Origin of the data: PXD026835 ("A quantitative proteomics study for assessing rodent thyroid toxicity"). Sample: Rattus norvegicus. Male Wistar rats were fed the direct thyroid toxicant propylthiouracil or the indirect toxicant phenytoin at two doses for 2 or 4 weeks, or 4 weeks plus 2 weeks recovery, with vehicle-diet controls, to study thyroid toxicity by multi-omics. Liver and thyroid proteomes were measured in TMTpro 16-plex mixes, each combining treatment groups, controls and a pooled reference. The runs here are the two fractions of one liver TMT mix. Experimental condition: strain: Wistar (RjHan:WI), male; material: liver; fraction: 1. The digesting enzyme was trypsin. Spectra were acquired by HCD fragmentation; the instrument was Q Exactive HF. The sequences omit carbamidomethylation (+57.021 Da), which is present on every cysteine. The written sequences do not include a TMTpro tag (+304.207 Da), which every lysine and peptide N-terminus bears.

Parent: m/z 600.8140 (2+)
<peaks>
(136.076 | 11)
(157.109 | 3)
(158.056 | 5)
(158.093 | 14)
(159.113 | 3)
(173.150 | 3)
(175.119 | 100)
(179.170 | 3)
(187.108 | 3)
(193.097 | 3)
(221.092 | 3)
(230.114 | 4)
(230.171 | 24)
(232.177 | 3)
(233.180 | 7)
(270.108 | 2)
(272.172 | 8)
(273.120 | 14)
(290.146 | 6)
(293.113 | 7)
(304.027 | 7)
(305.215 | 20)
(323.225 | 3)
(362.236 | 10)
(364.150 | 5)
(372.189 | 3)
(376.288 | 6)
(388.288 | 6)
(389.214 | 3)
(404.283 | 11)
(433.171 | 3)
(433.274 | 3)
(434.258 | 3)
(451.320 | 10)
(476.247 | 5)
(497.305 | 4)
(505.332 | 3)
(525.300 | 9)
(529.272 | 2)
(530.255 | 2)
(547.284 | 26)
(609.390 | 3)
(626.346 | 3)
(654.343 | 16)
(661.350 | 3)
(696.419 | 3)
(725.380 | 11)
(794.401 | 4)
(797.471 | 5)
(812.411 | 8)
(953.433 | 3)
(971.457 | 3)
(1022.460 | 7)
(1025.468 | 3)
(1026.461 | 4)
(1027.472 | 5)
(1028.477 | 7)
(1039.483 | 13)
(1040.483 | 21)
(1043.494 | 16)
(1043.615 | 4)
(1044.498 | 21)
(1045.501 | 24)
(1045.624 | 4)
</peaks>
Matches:
- GYEASVDR 0.99
Modifications: only the fixed ones | Calculated monoisotopic mass: 1199.6107 Da | Share of listed intensity explained: 53% | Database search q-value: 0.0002 | Residues whose order the peaks leave open: none
Identified fragments: [(136.076, "immonium Y"), (157.109, "y1-H2O"), (158.093, "y1-NH3"), (159.113, "internal SV-CO"), (175.119, "y1"), (187.108, "internal SV"), (230.114, "y4-NH3²⁺"), (273.120, "y2-NH3"), (290.146, "y2"), (293.113, "internal YE"), (305.215, "cleaved tag"), (362.236, "b1"), (364.150, "internal YEA"), (372.189, "y3-NH3"), (389.214, "y3"), (476.247, "y4"), (497.305, "a2"), (525.300, "b2"), (529.272, "y5-H2O"), (530.255, "y5-NH3"), (547.284, "y5"), (626.346, "a3"), (654.343, "b3"), (725.380, "b4"), (794.401, "b5-H2O"), (812.411, "b5")]